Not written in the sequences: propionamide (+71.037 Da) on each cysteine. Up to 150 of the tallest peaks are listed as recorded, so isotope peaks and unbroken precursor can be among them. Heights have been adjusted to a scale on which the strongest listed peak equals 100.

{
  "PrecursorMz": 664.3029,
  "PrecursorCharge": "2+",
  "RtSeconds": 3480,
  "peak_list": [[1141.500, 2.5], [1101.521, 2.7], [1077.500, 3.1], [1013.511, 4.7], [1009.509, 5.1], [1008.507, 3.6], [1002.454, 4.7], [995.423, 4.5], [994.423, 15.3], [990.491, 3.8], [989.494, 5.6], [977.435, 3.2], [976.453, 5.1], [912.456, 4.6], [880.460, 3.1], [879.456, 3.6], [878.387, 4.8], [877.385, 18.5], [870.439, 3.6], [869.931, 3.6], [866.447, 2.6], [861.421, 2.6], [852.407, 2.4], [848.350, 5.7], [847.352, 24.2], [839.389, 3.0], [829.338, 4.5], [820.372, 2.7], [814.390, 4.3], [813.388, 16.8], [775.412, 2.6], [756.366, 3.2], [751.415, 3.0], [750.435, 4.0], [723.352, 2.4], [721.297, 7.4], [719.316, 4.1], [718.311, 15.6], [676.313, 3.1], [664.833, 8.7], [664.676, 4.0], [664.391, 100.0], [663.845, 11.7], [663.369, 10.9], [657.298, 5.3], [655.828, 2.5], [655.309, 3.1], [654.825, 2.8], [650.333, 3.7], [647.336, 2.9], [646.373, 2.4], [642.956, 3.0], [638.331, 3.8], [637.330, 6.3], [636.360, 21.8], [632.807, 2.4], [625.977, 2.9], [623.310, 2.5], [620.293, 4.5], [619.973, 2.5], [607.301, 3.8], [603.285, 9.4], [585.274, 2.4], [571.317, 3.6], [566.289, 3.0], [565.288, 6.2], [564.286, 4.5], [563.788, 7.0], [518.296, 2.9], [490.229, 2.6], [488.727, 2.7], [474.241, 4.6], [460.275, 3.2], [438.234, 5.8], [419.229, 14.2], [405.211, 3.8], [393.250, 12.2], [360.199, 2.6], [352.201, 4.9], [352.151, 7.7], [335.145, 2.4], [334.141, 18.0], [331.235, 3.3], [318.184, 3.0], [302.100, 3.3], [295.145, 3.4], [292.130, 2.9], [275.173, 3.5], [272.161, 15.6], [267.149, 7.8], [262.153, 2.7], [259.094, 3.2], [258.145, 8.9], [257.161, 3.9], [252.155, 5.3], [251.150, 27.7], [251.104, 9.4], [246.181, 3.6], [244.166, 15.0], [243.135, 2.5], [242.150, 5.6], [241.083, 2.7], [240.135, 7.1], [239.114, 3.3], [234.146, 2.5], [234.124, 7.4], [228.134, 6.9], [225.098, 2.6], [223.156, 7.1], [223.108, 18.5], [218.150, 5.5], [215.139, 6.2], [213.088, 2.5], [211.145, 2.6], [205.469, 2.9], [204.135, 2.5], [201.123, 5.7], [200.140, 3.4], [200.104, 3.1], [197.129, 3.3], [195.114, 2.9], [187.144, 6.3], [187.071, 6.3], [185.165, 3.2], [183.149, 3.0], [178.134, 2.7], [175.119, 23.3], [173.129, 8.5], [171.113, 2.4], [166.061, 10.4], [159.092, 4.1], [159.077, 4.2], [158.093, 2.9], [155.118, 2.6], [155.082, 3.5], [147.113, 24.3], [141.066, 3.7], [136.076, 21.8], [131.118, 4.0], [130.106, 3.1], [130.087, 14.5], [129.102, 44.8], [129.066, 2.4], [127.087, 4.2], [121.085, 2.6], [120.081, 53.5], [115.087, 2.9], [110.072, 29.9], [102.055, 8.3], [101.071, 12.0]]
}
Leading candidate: SYTVGVMM(ox)MHR - 0.45; SYTVGVM(ox)MMHR - 0.35; SYTVGVMMM(ox)HR - 0.20
The doubt is over which residue is modified.
Protein match: Serpin H1 (SERPINH1, P50454)
Residues: 229-239
Organism: Homo sapiens
Fragment ions, assuming the first:
- 110.072: immonium H
- 175.119: y1
- 136.076: immonium Y
- 877.385: y7
- 223.108: a2
- 334.141: b3-H2O
- 813.388: y7-CH4SO
- 251.104: b2
- 258.145: internal TVG
- 352.151: b3
- 721.297: y5
- 240.135: internal TVG-H2O
- 657.298: y5-CH4SO
- 976.453: y8
- 878.387: y7 M+1
- 912.456: y8-CH4SO
- 814.390: y7-CH4SO M+1
- 756.366: y6-CH4SO
- 1077.500: y9
- 158.093: y1-NH3
- 820.372: y6
- 488.727: y8²⁺
- 490.229: b5-H2O
- 335.145: b3-H2O M+1

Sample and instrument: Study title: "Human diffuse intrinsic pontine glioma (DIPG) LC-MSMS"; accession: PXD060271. Species sampled: Homo sapiens. Digestion was done with trypsin. Acquisition: HCD on Q Exactive HF.